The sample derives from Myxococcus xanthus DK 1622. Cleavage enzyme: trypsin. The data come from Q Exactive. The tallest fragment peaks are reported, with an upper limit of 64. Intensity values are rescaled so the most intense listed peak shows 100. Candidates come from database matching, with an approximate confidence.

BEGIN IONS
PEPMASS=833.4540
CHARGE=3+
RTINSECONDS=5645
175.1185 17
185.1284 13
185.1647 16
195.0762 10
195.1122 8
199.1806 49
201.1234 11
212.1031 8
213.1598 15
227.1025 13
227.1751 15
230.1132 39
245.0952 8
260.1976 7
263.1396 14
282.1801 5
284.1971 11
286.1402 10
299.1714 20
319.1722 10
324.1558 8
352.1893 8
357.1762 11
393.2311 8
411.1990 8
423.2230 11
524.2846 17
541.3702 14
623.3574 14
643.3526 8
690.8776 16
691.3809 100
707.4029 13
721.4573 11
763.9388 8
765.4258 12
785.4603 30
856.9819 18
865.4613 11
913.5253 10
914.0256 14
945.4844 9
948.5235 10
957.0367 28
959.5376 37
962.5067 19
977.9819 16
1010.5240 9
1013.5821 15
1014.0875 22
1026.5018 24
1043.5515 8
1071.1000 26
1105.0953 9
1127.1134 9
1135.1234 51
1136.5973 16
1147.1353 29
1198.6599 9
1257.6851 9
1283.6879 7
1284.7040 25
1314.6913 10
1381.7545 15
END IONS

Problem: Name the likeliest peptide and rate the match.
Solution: {"TQQDLSLWIRPVVPTNGVFATR": 0.99}

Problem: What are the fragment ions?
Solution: {"175.1185": "y1", "212.1031": "b2-18", "230.1132": "b2", "357.1762": "int QDL", "707.4029": "y13^2", "763.9388": "y14^2", "856.9819": "y15^2", "865.4613": "y8", "913.5253": "y16^2", "914.0256": "y16^2+i", "945.4844": "y9-17", "948.5235": "y17-17^2", "957.0367": "y17^2", "962.5067": "y9", "1013.5821": "y18^2", "1014.0875": "y18^2+i", "1043.5515": "y10-18", "1071.1000": "y19^2", "1135.1234": "y20^2", "1257.6851": "y12"}

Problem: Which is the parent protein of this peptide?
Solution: Peptidase, M16 (Pitrilysin) family (MXAN_2091, Q1DAK3), residues 369 to 390.

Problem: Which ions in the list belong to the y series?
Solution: y1, y8, y9, y12, y13, y14, y15, y16, y17, y18, y19 and y20.

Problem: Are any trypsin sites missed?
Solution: None.